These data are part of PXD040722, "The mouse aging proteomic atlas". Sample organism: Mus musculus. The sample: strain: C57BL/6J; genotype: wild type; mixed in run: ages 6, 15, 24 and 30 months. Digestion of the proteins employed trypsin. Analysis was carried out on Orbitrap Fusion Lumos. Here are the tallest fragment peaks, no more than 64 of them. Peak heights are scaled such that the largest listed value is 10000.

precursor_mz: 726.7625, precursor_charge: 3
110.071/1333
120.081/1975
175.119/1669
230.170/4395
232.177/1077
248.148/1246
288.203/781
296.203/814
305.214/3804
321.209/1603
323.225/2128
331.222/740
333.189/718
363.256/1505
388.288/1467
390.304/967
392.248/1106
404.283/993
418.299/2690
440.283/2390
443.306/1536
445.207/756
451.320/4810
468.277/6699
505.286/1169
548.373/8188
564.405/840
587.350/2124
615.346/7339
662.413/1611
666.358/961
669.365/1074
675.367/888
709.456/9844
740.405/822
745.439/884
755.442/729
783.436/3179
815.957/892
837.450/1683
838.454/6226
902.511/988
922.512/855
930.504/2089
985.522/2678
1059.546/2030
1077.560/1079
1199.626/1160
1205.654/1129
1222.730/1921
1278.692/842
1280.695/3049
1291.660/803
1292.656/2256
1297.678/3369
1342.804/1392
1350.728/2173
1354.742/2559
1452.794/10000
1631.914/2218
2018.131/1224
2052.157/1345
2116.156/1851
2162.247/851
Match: (+304.21)-LK(+304.21)EENFFNPK(+304.21) (prob. 99%)
Elemental formula: C83[13C]21H163N17[15N]6O26 | Monoisotopic mass: 2177.2666 Da | Share of listed intensity explained: 19% | Bonds covered: 5 of 9 | Protein match: Insulin-like growth factor 2 mRNA-binding protein 2 (Igf2bp2, Q5SF07) | Organism: Mus musculus | Measured neutral mass: 2177.266 Da
Explained peaks: immonium F = 120.081 | cleaved tag = 305.214 | a1 = 390.304 | b1 = 418.299 | y1 = 451.320 | y2 = 548.373 | y3 = 662.413 | b8(2+) = 815.957 | b5 = 1222.730